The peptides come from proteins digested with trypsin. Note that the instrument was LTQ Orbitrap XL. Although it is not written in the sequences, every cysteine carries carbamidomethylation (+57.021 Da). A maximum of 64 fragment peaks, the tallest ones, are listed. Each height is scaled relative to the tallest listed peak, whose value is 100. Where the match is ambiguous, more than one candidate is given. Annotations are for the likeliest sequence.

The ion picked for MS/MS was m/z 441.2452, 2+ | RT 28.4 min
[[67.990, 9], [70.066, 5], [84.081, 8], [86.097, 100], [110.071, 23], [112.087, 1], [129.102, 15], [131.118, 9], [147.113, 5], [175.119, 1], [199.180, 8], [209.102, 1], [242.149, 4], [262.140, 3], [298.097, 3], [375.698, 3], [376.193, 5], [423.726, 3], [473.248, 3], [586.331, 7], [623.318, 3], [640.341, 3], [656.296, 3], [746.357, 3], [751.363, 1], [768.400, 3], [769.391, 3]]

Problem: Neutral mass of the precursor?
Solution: 880.476 Da, where the mass equals 2 times (m/z − 1.00728).

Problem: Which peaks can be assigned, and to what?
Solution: 86.097 = L/I immonium, 110.071 = H immonium, 129.102 = y1-H2O, 84.081 = K-NH3 immonium, 147.113 = y1, 376.193 = y6-NH3++, 242.149 = b2, 768.400 = y6, 640.341 = y5, 623.318 = y5-NH3, 262.140 = y2, 375.698 = y6-H2O++

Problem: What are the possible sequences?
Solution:
- IQQHLDK | 95%

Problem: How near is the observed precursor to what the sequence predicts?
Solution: The theoretical value, m/z 441.2456, yields a relative error of -0.9 ppm.

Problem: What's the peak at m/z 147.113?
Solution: The peak at m/z 147.113 is y1: the last residue (K), charge 1+.

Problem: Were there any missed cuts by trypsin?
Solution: Missed sites: 0.